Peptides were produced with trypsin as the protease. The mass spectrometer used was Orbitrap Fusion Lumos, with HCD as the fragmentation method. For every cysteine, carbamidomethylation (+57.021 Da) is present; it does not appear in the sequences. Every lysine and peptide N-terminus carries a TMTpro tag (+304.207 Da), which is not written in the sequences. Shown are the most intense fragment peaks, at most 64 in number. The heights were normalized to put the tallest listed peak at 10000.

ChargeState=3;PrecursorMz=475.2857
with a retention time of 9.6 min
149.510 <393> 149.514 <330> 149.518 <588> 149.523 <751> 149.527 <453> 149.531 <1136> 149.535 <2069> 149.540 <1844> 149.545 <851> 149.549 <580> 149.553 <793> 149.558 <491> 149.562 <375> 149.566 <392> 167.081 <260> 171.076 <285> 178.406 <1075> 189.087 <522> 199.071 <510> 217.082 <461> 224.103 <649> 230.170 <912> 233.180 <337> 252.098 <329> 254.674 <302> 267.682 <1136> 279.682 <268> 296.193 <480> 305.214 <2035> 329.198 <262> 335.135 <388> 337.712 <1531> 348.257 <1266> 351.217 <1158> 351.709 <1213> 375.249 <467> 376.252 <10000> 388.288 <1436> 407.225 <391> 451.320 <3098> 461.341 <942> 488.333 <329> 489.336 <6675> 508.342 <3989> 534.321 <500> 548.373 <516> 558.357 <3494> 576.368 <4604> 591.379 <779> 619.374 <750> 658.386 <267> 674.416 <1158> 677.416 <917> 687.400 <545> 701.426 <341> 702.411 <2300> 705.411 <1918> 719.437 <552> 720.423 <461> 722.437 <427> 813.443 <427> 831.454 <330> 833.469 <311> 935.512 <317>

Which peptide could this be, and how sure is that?
AISEQT[-18.0106]GK - 0.90

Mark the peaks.
| m/z | ion |
|---|---|
| 189.087 | int SE-CO |
| 199.071 | int SE-H2O |
| 217.082 | int SE |
| 254.674 | y2²⁺ |
| 296.193 | y3²⁺ |
| 305.214 | cleaved tag |
| 348.257 | a1 |
| 351.217 | y4-H2O²⁺ |
| 351.709 | y4-NH3²⁺ |
| 376.252 | b1 |
| 451.320 | y1 |
| 461.341 | a2 |
| 489.336 | b2 |
| 508.342 | y2 |
| 548.373 | a3 |
| 558.357 | b3-H2O |
| 576.368 | b3 |
| 591.379 | y3 |
| 677.416 | a4 |
| 687.400 | b4-H2O |
| 701.426 | y4-H2O |
| 702.411 | y4-NH3 |
| 705.411 | b4 |
| 719.437 | y4 |
| 831.454 | y5-NH3 |
| 833.469 | b5 |
| 935.512 | y6 |

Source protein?
ATP-citrate synthase (ACLY, P53396), residues 5 to 12.